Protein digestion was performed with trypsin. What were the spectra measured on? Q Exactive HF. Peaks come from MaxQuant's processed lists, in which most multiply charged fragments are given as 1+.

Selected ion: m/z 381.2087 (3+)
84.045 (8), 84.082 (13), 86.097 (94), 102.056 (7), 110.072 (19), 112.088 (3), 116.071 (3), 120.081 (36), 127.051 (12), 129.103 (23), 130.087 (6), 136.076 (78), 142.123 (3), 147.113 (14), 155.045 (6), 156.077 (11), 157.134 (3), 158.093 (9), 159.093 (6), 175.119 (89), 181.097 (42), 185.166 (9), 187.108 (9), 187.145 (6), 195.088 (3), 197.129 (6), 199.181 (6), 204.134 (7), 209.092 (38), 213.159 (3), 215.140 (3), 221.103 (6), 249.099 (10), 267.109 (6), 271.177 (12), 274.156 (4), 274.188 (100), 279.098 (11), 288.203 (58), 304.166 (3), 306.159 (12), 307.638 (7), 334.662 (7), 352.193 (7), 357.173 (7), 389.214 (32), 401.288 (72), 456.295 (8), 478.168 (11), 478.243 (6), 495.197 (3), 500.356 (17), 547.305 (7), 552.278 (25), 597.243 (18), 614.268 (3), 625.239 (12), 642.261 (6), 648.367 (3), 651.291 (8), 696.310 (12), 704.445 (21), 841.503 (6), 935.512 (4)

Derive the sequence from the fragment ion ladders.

Precursor m/z = 381.2087, charge = 3+, neutral mass = 1140.604 Da.

Stepping through the y ions from the C-terminus, beginning from water plus a proton (19.018):
y1 175.119: +156.101 = R
y2 288.203: +113.084 = L/I
y3 401.288: +113.085 = L/I
y4 500.356: +99.068 = V
y6 704.445: +204.089 = a gap that fits F + G (order open)
y7 841.503: +137.058 = H
Delta mass, final y ion to intact peptide (MH+): 300.11 = a gap that fits H + Y, or N + W (order open)

b ladder (N-terminus first), start = proton (1.007):
b 495.197: +494.190 = a gap that this step does not resolve
b 642.261: +147.064 = F

From b 495.197, y 704.445 and the neutral mass: 57.02 = G

The steps fix [300.11]HGFVLLR, where a mass stands for residues that they leave open. I and L are not distinguished.

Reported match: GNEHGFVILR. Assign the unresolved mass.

GNE weighs 300.107, for the gap of 300.11.
The whole peptide comes to 1140.604 Da, against 1140.604 measured.

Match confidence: 0.99
Fragment assignments: [(84.05, "immonium E-H2O"), (86.10, "immonium L/I"), (102.06, "immonium E"), (110.07, "immonium H"), (112.09, "immonium R-NH3"), (120.08, "immonium F"), (155.05, "b(2)-NH3"), (158.09, "y(1)-NH3"), (175.12, "y(1)"), (185.17, "internal-VI-CO"), (195.09, "internal-HG"), (213.16, "internal-VI"), (249.10, "internal-EH-H2O"), (267.11, "internal-EH"), (271.18, "y(2)-NH3"), (288.20, "y(2)"), (304.17, "internal-GFV"), (401.29, "y(3)"), (478.17, "b(5)-NH3"), (495.20, "b(5)"), (500.36, "y(4)"), (614.27, "a(6)"), (625.24, "b(6)-NH3"), (642.26, "b(6)"), (704.45, "y(6)"), (841.50, "y(7)")]